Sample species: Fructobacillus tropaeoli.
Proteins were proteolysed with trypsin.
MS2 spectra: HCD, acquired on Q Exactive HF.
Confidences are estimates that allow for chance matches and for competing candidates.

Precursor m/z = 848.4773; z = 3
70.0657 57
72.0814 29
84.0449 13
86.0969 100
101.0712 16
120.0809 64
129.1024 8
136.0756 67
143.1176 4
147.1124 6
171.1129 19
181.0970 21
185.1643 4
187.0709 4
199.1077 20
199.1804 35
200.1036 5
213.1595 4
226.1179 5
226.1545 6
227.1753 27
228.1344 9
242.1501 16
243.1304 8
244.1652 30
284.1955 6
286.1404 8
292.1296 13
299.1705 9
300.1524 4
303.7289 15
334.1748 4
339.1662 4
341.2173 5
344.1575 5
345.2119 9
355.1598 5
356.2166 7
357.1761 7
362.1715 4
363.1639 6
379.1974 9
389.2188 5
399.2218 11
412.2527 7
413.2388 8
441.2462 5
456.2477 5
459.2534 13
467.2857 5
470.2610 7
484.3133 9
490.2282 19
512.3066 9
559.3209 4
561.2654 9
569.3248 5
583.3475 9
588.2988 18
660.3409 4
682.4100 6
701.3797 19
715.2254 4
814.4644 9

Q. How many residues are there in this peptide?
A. It contains 24 residues.

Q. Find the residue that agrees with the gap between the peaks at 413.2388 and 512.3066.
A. The residue matching the gap of 99.0678 is valine (V), residue mass 99.0684.

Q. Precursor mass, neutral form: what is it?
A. 2542.410 Da; that is (m/z − 1.00728) times 3.

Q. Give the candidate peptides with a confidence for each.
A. LLEGVAVGALFPTYQAVILENTPK (99%)

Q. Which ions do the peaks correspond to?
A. y1 = 147.1124; y2 = 244.1652; y3 = 345.2119; y4 = 459.2534; y5 = 588.2988; y6 = 701.3797; y7 = 814.4644; b2 = 227.1753; b3 = 356.2166; b4 = 413.2388; b5 = 512.3066; b6 = 583.3475; b7 = 682.4100; y1-H2O = 129.1024; y2-H2O = 226.1545; y4-H2O = 441.2462; y5-NH3++ = 286.1404; y7-NH3++ = 399.2218; a2 = 199.1804; a5 = 484.3133; int. VA-CO = 143.1176; int. VA = 171.1129; int. PT-H2O = 181.0970; int. VI-CO = 185.1643; int. EG = 187.0709; int. PT = 199.1077; int. QA = 200.1036; int. VI = 213.1595; int. GVA = 228.1344; int. GAL = 242.1501; int. AVI = 284.1955; int. YQ = 292.1296; int. QAV = 299.1705; int. LEG = 300.1524; int. LEN-H2O = 339.1662; int. VGAL = 341.2173; int. PTY-H2O = 344.1575; int. LEN = 357.1761; int. PTY = 362.1715; int. YQA = 363.1639; int. GALF = 389.2188; int. QAVI = 412.2527; int. ILEN = 470.2610; int. PTYQ = 490.2282; int. PTYQA = 561.2654; imm(P) = 70.0657; imm(V) = 72.0814; imm(E-H2O) = 84.0449; imm(L/I) = 86.0969; imm(Q) = 101.0712; imm(F) = 120.0809; imm(Y) = 136.0756

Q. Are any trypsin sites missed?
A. Count: 0.

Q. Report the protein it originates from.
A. Multidrug transport protein (FTRO_0030950, A0A3F3GYS8), residues 105 to 128 (not unique: other genes encoding it, 1).

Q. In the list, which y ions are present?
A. y1, y2, y3, y4, y5, y6 and y7.

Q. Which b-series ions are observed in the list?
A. b2, b3, b4, b5, b6 and b7.